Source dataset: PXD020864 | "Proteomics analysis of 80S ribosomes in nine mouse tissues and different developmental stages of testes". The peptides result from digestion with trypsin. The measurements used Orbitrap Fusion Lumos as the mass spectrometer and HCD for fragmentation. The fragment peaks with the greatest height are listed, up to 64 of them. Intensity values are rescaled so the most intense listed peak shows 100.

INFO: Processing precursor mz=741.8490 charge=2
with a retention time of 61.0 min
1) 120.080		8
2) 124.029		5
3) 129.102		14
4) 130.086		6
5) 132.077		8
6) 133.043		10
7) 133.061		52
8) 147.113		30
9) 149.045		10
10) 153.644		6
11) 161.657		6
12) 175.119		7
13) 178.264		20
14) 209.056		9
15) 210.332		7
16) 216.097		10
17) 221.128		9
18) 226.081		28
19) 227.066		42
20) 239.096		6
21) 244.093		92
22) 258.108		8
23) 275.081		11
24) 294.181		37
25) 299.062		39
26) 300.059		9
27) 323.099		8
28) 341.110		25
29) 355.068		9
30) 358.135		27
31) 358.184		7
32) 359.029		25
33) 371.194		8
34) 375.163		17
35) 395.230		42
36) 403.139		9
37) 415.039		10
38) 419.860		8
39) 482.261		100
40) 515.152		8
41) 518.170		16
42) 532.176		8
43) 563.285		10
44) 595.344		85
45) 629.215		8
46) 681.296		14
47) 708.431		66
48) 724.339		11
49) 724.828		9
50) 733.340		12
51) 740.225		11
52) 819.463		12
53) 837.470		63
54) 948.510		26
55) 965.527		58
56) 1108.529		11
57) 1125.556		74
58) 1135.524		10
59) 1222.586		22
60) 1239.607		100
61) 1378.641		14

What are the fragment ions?
* 147.11 = y1 +K
* 294.18 = y2 +F
* 395.23 = y3 +T
* 482.26 = y4 +S
* 595.34 = y5 +L
* 708.43 = y6 +I
* 837.47 = y7 +E
* 965.53 = y8 +Q
* 1125.56 = y9 +C(+57.02)
* 563.29 = y9^2
* 1239.61 = y10 +N
* 244.09 = b2 +DQ
* 358.14 = b3 +N
* 518.17 = b4 +C(+57.02)
* 129.10 = y1-18
* 130.09 = y1-17
* 819.46 = y7-18
* 948.51 = y8-17
* 1108.53 = y9-17
* 1222.59 = y10-17
* 226.08 = b2-18
* 227.07 = b2-17
* 341.11 = b3-17
* 216.10 = a2
* 733.34 = parent-17^2
* 258.11 = internal QE
* 275.08 = internal NC(+57.02)
* 371.19 = internal QEI
* 403.14 = internal QNC(+57.02)
* 120.08 = imm(F)
* 133.04 = imm(C(cam))

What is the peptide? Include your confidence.
DQNC(+57.02)QEILSTFK, very high, 99%

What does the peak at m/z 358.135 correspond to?
The peak at m/z 358.135 comes from b3, that is, the first 3 residues (DQN), charge 1+.

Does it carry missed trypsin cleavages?
No missed sites.